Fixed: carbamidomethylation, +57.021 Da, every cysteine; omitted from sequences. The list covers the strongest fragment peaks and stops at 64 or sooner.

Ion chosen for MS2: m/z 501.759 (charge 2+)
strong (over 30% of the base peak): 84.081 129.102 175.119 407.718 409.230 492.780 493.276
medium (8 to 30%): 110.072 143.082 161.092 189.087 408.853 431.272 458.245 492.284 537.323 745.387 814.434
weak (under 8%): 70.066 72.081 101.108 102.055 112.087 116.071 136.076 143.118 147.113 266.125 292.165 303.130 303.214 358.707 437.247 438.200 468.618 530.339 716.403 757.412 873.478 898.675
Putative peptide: STGGYKPHR - 99%
Modifications: none; Molecular formula: C43H67N15O13; Calculated monoisotopic mass: 1001.5043 Da; Share of listed intensity explained: 49%; Bonds covered: 7 of 8; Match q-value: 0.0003; Protein's organism: Nasonia vitripennis; Precursor neutral mass: 1001.503 Da; Stretches of unproven order: P7-H8
Peak annotations:
immonium P: 70.066
immonium K-NH3: 84.081
immonium K: 101.108
immonium H: 110.072
immonium R-NH3: 112.087
immonium Y: 136.076
a_2: 161.092
y_1: 175.119
b_2: 189.087
int. YK: 292.165
b_4: 303.130
y_7^2: 407.718
y_3: 409.230
y_8^2: 458.245
y_4: 537.323
y_6: 757.412
y_7: 814.434

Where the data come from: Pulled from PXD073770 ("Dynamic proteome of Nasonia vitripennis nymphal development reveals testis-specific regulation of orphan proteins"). The sample originates from Nasonia vitripennis. Peptides were generated by digestion with trypsin. Note that the instrument was Q Exactive HF.